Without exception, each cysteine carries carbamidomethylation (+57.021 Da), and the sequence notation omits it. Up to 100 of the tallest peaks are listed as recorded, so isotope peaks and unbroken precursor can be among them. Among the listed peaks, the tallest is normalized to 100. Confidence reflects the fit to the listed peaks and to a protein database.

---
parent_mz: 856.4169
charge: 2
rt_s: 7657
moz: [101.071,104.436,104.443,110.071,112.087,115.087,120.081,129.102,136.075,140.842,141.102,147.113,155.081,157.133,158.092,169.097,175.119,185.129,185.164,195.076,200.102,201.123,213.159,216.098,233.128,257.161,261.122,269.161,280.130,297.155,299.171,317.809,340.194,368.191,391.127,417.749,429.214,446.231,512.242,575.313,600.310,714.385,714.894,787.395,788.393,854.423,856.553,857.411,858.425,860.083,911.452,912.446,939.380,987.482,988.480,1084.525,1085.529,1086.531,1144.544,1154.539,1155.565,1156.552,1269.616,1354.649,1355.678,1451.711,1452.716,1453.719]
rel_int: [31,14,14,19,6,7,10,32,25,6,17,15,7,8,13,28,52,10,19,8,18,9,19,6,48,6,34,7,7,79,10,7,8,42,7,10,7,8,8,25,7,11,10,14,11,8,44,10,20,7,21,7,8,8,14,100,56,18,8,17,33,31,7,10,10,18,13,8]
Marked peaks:
m/z 101.071: Imm-Q
m/z 112.087: Imm-R-NH3
m/z 136.075: Imm-Y
m/z 158.092: y(1)-NH3+
m/z 175.119: y(1)+
m/z 233.128: a(2)+
m/z 261.122: b(2)+
m/z 297.155: int PAQ
m/z 368.191: int PAQA
m/z 429.214: b(4)+
m/z 575.313: y(5)+
m/z 787.395: y(7)+
m/z 788.393: y(7)+ 13C
m/z 858.425: y(8)+
m/z 987.482: y(9)+
m/z 1084.525: y(10)+
m/z 1085.529: y(10)+ 13C
m/z 1086.531: y(10)+ 13C2
m/z 1155.565: y(11)+
m/z 1354.649: y(13)+
m/z 1451.711: y(14)+
m/z 1452.716: y(14)+ 13C
m/z 1453.719: y(14)+ 13C2
Peptide matches:
1. PYPAQAPEAPDALSER | 0.99
Bonds covered: 10 of 15
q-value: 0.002
Protein match: 3-demethoxyubiquinol 3-hydroxylase (coq7, Q7WP11)
Protein's organism: Bordetella bronchiseptica
Residues whose order the peaks leave open: P1-Y2, P10-D11, A12-E15

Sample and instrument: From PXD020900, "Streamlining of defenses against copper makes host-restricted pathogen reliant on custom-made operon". The sample material stems from Bordetella bronchiseptica. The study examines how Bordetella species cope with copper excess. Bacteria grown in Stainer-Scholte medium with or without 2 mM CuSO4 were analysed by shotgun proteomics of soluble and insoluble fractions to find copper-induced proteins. Experimental condition: material: cells; medium: Stainer-Scholte medium. Proteins were digested with trypsin. Acquisition was done on Q Exactive.